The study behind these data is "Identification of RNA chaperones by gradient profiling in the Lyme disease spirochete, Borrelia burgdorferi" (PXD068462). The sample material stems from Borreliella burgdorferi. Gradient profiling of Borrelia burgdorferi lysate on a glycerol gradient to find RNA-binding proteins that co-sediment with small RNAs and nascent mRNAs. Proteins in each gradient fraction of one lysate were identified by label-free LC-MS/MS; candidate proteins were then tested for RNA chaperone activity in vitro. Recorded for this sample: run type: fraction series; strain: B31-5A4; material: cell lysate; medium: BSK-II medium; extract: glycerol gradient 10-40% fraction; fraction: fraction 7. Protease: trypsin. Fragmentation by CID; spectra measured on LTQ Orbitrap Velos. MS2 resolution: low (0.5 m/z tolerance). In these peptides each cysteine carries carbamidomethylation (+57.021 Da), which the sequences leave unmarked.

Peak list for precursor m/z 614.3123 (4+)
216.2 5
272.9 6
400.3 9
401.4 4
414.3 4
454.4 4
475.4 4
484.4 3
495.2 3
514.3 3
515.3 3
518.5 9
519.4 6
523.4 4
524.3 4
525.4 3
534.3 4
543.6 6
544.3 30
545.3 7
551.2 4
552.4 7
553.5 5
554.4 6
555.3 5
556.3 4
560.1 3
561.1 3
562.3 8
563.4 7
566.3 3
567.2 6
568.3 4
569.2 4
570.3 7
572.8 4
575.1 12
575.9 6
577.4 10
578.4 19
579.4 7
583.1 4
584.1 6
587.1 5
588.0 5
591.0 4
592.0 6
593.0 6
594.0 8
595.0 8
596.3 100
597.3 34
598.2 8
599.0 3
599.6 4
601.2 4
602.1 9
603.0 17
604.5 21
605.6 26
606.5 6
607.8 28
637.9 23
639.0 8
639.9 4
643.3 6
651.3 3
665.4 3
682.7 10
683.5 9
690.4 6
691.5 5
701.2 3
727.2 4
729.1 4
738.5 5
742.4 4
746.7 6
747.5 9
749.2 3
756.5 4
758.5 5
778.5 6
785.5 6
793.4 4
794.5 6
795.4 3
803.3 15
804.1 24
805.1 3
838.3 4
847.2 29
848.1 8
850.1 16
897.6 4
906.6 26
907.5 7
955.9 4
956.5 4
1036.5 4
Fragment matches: y6 544.3, y8 756.5, y12^2 607.8, b4 534.3, b9^2 577.4, b14^2 850.1, b15^2 906.6, y6+i 545.3
Candidates, best first:
1. YKIEEEDFVSSEIEIVPAGTAK - probable, 90%
Elemental formula: C110H172N24O39; Share of listed intensity explained: 14%; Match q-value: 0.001; Source protein: Probable M18 family aminopeptidase 1 (apeA, P0C925); Order taken from the database: Y1-E4, E5-V9, S11-E14, P17-K22